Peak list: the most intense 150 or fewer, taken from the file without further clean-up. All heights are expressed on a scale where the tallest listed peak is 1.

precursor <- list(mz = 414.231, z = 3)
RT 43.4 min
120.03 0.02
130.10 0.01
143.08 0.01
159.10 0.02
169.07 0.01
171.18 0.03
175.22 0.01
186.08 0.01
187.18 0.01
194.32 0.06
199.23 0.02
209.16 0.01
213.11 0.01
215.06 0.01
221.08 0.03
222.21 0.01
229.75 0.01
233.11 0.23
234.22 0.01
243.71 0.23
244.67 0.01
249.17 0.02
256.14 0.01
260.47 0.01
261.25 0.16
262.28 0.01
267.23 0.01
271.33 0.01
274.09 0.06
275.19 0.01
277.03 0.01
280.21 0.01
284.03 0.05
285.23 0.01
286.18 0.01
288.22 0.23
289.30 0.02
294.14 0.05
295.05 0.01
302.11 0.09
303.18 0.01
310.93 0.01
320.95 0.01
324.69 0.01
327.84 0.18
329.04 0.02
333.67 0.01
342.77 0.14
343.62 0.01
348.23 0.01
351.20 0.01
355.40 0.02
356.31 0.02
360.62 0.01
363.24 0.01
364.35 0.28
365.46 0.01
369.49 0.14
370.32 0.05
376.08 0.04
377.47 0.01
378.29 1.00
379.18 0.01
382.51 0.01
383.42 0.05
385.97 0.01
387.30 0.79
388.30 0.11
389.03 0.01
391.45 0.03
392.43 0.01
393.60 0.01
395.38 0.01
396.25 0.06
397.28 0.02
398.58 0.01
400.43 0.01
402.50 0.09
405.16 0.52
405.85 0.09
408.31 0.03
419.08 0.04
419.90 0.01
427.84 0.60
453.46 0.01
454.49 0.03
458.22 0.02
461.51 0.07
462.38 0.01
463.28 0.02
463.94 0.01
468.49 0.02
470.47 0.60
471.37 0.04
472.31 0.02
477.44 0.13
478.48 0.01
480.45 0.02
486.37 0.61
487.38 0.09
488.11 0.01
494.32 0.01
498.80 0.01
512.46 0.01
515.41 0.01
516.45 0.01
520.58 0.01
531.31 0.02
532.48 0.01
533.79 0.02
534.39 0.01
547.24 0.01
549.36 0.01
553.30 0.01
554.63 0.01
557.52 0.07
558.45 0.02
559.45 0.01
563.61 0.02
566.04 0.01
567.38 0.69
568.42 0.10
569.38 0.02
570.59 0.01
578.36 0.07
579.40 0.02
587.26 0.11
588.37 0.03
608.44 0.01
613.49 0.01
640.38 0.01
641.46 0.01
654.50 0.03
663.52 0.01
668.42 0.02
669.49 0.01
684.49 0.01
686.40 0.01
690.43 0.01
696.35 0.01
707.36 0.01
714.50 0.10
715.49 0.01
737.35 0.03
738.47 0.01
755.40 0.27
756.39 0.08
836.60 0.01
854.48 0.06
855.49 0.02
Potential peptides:
1) DWREPAVVLR	99%
Elemental formula: C56H89N17O15
Share of listed intensity explained: 58%
Bond coverage: 7 of 9
Measured neutral mass: 1239.671 Da
Order not shown by the fragments: D1-W2, L9-R10
Peak assignments: y2 +LR at 288.22 | y3 +V at 387.30 | y4 +V at 486.37 | y4(2+) at 243.71 | y5 +A at 557.52 | y6 +P at 654.50 | y6(2+) at 327.84 | y8(2+) +RE at 470.47 | b2 +DW at 302.11 | b3 +R at 458.22 | b4 +E at 587.26 | b4(2+) at 294.14 | b5(2+) +P at 342.77 | b6 +A at 755.40 | b6(2+) at 378.29 | b7 +V at 854.48 | b7(2+) at 427.84 | b8(2+) +V at 477.44 | b6-H2O at 737.35 | a2 at 274.09 | y3+i at 388.30 | y4+i at 487.38 | y5+i at 558.45 | b4+i at 588.37 | b6-H2O+i at 738.47 | b6+i at 756.39 | b7+i at 855.49

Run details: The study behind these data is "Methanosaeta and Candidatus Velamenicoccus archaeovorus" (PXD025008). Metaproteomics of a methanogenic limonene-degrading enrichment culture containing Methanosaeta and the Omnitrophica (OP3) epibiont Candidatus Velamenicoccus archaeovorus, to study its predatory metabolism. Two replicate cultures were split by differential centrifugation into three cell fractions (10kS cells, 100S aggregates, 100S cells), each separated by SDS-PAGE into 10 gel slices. Cleavage enzyme: trypsin. Fragmentation: CID; instrument: LTQ Orbitrap Velos. The fragment scans are low resolution (about ±0.5 m/z).